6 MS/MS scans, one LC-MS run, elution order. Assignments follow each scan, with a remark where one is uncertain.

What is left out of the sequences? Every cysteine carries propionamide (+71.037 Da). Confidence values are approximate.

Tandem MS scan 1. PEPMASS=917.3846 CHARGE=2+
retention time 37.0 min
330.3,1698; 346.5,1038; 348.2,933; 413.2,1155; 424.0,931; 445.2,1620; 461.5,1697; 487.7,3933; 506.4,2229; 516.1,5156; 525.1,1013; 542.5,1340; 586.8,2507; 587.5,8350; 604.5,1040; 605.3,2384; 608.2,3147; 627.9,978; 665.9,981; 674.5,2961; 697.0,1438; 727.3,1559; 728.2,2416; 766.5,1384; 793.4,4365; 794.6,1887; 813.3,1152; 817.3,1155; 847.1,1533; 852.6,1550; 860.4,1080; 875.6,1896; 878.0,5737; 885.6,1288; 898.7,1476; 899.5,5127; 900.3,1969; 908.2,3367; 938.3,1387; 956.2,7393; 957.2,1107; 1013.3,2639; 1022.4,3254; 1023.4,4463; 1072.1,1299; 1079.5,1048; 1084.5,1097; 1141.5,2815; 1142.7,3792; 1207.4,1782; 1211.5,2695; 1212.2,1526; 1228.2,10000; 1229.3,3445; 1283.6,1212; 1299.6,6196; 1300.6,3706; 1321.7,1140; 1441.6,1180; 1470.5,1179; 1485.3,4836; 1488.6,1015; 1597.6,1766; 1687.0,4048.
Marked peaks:
- 608.2: y6
- 793.4: y8
- 956.2: y9
- 1084.5: y10
- 1141.5: y11
- 1228.2: y12
- 1299.6: y13
- 852.6: y17(2+)
- 348.2: b3
- 605.3: b6
- 1211.5: y12-17
- 445.2: b4-18
- 516.1: b5-18
- 860.4: b9-17
- 1022.4: b10-18
- 1023.4: b10-17
- 1079.5: b11-18
- 1207.4: b12-18
- 1470.5: b14-17
- 1597.6: b16-18
- 908.2: precursor-18(2+)
- 957.2: y9 M+1
- 1229.3: y12 M+1
- 1300.6: y13 M+1
Match: EAM(ox)DAASGQYGQFDGAAK isolated at M+1 - 90%
Modifications: oxidation on M3
Protein: NIF system FeS cluster assembly NifU N-terminal domain-containing protein (CPZ25_016670, A0A4P9CB76)
Protein's organism: Eubacterium maltosivorans

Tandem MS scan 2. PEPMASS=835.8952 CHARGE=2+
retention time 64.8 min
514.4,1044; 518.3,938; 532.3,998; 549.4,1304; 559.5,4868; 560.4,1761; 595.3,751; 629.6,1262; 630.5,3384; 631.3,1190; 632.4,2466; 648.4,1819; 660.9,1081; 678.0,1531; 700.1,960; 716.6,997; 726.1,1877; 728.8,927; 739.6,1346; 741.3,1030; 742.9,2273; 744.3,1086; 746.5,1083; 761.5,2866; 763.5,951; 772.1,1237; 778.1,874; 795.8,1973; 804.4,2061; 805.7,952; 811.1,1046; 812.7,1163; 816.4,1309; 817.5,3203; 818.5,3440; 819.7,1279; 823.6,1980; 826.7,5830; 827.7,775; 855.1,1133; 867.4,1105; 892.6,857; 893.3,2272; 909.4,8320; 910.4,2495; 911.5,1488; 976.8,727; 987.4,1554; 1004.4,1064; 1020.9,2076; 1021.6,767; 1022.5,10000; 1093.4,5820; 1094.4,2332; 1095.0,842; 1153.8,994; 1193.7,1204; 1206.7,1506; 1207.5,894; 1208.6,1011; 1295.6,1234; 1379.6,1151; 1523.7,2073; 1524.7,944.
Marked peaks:
- 518.3: y5
- 632.4: y6
- 909.4: y8
- 1022.5: y9
- 1093.4: y10
- 1206.7: y11
- 660.9: y12(2+)
- 648.4: b6
- 761.5: b7
- 1523.7: b14
- 559.5: b5-18
- 630.5: b6-18
- 1021.6: b9-17
- 549.4: a5
- 826.7: precursor-18(2+)
- 910.4: y8 M+1
- 1094.4: y10 M+1
- 1207.5: y11 M+1
- 1524.7: b14 M+1
Match: EGYNIAINYNGNAEK isolated at M+1 - 99%
Modifications: none
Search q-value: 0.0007
Protein: 3-oxoacyl-[acyl-carrier-protein] reductase (fabG, A0A4P9C3S2)
Protein's organism: Eubacterium maltosivorans

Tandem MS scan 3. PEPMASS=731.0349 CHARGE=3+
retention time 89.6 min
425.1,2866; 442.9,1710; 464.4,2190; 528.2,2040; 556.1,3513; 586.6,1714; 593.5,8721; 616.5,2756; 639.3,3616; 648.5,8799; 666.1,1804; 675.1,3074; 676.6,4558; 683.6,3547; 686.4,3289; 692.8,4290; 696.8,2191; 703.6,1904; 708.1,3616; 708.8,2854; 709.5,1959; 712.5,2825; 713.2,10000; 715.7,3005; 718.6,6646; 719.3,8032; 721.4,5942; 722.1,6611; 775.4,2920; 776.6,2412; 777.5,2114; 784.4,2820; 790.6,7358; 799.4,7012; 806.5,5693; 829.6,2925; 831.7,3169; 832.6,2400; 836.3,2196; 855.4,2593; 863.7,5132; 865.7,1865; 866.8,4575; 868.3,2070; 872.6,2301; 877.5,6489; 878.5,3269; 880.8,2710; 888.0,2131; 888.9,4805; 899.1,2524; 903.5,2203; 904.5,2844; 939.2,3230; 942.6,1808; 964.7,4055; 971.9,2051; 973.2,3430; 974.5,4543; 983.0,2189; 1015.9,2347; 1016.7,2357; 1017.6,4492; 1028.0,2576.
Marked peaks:
- 464.4: y4
- 593.5: y5
- 806.5: y7
- 877.5: y8
- 888.9: y16(2+)
- 939.2: y17(2+)
- 974.5: y18(2+)
- 528.2: b5
- 878.5: y8 M+1
Match: EIATLKM(ox)PDLNAANVESAMR isolated at M+1 - 99%
Modifications: oxidation on M7
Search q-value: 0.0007
Protein: Large ribosomal subunit protein uL11 (rplK, A0A4P9CCG9)
Protein's organism: Eubacterium maltosivorans

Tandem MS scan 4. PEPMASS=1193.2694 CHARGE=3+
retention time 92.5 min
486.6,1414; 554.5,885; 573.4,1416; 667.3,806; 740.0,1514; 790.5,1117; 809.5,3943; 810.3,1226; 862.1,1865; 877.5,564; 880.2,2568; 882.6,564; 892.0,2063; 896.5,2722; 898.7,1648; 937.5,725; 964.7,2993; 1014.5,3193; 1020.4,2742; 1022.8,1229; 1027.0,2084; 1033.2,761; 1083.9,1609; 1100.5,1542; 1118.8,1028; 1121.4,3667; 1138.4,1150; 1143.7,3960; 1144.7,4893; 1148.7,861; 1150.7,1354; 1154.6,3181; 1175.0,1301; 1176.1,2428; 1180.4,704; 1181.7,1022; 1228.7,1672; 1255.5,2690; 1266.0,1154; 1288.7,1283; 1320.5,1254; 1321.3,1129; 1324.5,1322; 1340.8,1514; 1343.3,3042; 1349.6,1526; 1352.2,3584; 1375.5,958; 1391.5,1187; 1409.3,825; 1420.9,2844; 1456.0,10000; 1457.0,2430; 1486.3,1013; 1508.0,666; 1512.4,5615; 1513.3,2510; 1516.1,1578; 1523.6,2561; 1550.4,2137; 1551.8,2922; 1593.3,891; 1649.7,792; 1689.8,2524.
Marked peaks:
- 896.5: y7
- 1324.5: y11
- 1649.7: y14
- 1349.6: y23(2+)
- 1456.0: y26(2+)
- 1512.4: y27(2+)
- 1121.4: y30(3+)
- 1154.6: y31(3+)
- 667.3: b6
- 809.5: b8
- 880.2: b9
- 1523.6: b15-18
Match: DVAMHIAAANPTYVSKEEVPEAEVEHEKEILK isolated at M+1 - 80%; else DVAMHIAAAN(deam)PTYVSKEEVPEAEVEHEKEILK - 10%
Protein: Elongation factor Ts (tsf, A0A2A5TA19)
Protein's organism: Eubacterium maltosivorans

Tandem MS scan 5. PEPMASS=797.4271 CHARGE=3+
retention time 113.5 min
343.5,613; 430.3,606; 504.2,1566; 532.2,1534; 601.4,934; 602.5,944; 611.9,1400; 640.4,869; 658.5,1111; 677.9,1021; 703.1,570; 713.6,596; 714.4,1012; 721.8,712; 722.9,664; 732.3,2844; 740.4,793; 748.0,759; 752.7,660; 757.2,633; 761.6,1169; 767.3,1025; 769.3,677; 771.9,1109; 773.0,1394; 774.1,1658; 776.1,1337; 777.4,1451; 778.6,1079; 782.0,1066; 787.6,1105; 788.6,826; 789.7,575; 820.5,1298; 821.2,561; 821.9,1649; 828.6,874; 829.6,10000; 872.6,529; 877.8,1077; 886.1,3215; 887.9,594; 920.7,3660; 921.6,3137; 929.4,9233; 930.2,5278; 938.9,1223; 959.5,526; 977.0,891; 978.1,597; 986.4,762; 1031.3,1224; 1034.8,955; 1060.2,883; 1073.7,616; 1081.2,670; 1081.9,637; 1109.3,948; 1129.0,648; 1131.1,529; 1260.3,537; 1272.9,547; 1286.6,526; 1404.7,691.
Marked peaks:
- 721.8: y13(2+)
- 829.6: y15(2+)
- 886.1: y16(2+)
- 532.2: b5
- 732.3: b7
- 820.5: y15-18(2+)
- 920.7: y17-18(2+)
- 977.0: y18-18(2+)
- 601.4: b6-18
- 714.4: b7-18
- 1286.6: b12-18
- 929.4: y17(2+) or b9-18
Match: GVDFISINTDNQALALTLAEKR isolated at M+1 - 30%; else GVDFISINTDN(deam)QALALTLAEKR - 20%; else GVDFISINTDNQ(deam)ALALTLAEKR - 5%

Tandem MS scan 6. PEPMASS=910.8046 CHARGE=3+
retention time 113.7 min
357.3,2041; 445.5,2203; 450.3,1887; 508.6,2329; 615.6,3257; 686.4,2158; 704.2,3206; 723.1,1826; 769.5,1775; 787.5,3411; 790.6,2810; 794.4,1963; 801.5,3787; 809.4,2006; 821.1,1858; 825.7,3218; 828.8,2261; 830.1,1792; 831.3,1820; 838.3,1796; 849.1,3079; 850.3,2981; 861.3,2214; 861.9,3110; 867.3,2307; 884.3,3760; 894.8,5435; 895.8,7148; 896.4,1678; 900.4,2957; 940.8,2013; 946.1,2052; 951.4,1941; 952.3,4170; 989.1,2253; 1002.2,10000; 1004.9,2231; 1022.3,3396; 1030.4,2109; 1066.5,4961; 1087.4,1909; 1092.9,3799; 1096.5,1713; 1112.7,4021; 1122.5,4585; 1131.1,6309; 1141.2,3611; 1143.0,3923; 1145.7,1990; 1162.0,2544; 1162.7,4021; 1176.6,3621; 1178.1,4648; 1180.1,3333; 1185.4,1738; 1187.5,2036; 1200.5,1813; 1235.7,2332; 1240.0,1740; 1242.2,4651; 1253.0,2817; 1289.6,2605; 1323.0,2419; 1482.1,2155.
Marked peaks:
- 445.5: y4
- 615.6: y6
- 686.4: y7
- 801.5: y8
- 1176.6: y11
- 1289.6: y12
- 809.4: y15(2+)
- 867.3: y16(2+)
- 940.8: y17(2+)
- 1162.0: y21(2+)
- 1022.3: b17(2+)
- 1092.9: b19(2+)
- 1143.0: b20(2+)
- 1178.1: b21(2+)
- 1242.2: b22(2+)
- 828.8: b22(3+)
- 357.3: y3-17
- 831.3: b7-18
Match: YQDNLKSFDKAELFDLDAAVAQVK isolated at M+2 - 98%
Modifications: none
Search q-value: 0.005
Protein: Large ribosomal subunit protein uL1 (rplA, A0A4P9CC81)
Protein's organism: Eubacterium maltosivorans

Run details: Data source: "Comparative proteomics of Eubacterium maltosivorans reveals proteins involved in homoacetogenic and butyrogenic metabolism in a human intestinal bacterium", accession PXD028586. The biological material was derived from Eubacterium maltosivorans. Sample details: material: cells; time: late exponential phase. Enzymatic digestion was performed using trypsin. Instrument: LTQ Orbitrap, CID. The fragment scans are low resolution (about ±0.5 m/z).